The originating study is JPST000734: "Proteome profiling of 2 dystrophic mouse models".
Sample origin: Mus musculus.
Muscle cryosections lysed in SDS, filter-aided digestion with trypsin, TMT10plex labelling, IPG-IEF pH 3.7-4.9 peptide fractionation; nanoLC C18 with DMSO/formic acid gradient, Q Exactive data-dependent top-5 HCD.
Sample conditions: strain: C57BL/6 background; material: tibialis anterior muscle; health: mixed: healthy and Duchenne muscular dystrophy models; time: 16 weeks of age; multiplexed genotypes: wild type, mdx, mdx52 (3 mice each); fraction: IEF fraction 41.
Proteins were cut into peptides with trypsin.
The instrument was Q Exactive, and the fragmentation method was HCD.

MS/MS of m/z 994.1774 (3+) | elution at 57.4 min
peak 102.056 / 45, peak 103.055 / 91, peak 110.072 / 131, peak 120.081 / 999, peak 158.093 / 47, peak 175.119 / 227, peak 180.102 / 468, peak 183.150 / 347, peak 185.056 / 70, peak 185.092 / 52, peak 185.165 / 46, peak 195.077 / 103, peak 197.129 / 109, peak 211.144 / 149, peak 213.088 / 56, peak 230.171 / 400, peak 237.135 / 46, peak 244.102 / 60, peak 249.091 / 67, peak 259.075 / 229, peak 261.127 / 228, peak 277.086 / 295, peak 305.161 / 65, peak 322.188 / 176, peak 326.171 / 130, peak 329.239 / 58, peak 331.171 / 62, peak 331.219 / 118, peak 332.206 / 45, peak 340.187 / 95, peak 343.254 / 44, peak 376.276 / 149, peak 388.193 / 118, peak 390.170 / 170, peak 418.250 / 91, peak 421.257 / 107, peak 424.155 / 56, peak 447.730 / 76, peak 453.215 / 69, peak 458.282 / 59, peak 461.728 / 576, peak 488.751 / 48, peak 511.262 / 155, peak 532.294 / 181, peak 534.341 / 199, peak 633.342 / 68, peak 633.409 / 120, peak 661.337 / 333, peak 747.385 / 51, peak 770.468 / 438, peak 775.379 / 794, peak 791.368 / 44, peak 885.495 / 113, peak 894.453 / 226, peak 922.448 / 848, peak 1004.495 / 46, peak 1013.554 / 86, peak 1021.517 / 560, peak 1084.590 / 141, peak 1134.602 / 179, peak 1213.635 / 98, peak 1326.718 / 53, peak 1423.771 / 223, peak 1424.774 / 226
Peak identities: {"y1": 175.119, "y2": 322.188, "y3": 421.257, "y4": 534.341, "y5": 633.409, "y6": 770.468, "y7": 885.495, "y8": 1013.554, "y9": 1084.590, "y10": 1213.635, "y11": 1326.718, "y12": 1423.771, "b1": 331.219, "b2": 418.250, "b3": 532.294, "b4": 661.337, "b5": 775.379, "b6": 922.448, "b7": 1021.517, "b8": 1134.602, "y1-NH3": 158.093, "y2-NH3": 305.161, "b7-NH3": 1004.495, "a4": 633.342, "a5": 747.385, "a6": 894.453, "int. PI-CO": 183.150, "int. PI": 211.144, "int. HV": 237.135, "int. M[Oxidation]E-CO": 249.091, "int. M[Oxidation]E-H2O": 259.075, "int. LM[Oxidation]": 261.127, "int. M[Oxidation]E": 277.086, "int. PIE": 340.187, "int. LM[Oxidation]E": 390.170, "int. M[Oxidation]EF": 424.155, "imm E": 102.056, "imm H": 110.072, "imm F": 120.081, "tag ion": 230.171, "y12 13C": 1424.774}
Possible sequences:
* [TMT6plex]-TSNENFVLM[Oxidation]EFPIEAQDHVLVFR (99%)
Mods: a TMT 6/10/11-plex tag on the N-terminus and oxidation on M9
Elemental formula: C132[13C]4H207N32[15N]O40S
Error: +3.4 ppm
Matched intensity: 77%
Cleavages seen: 20 of 22
From protein: Platelet endothelial cell adhesion molecule (Pecam1, Q08481)